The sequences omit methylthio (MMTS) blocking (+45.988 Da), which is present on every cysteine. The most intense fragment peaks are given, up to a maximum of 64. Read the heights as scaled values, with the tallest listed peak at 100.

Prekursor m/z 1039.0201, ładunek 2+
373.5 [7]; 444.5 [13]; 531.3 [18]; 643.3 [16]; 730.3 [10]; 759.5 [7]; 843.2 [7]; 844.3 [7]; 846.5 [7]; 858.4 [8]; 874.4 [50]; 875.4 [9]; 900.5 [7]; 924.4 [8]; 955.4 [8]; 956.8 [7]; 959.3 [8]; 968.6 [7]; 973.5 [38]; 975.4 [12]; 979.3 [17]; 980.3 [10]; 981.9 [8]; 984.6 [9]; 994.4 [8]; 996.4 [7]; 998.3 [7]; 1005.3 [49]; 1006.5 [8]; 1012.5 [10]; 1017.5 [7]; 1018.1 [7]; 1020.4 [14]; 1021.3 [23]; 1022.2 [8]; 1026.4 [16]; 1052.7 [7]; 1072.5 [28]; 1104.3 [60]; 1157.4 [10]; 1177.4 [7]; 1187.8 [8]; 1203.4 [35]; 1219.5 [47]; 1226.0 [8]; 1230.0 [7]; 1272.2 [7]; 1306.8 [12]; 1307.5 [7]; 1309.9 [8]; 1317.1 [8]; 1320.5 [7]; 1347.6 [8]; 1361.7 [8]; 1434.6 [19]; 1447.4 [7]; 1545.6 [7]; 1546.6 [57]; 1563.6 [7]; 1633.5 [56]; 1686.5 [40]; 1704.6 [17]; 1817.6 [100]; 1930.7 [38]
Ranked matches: {"[+42.0106]-GDLGEESQFVVDEVSAIIK": "high"}
Monoisotopic mass: 2076.0263 Da; Matched intensity: 69%; Backbone bonds with an ion: 14 of 18; Protein match: Dynein light chain Tctex-type 1 (BEMITA_LOCUS11929, A0A9P0AK30); Precursor neutral mass: 2076.026 Da
Assigned peaks:
y4	444.5
y5	531.3
y7	759.5
y8	874.4
y9	973.5
y10	1072.5
y11	1219.5
y12	1347.6
y13	1434.6
y14	1563.6
b6	643.3
b7	730.3
b8	858.4
b9	1005.3
b10	1104.3
b11	1203.4
b13	1447.4
b14	1546.6
b15	1633.5
b16	1704.6
b17	1817.6
b18	1930.7
y9-H2O	955.4
y14-H2O	1545.6
b16-H2O	1686.5
y8 isotope	875.4

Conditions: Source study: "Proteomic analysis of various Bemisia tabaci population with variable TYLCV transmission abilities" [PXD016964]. Organism(s): Bemisia tabaci. The proteins were cleaved with trypsin. What were the spectra measured on? LTQ Orbitrap Velos. Expect fragment mass errors of up to 0.5 m/z.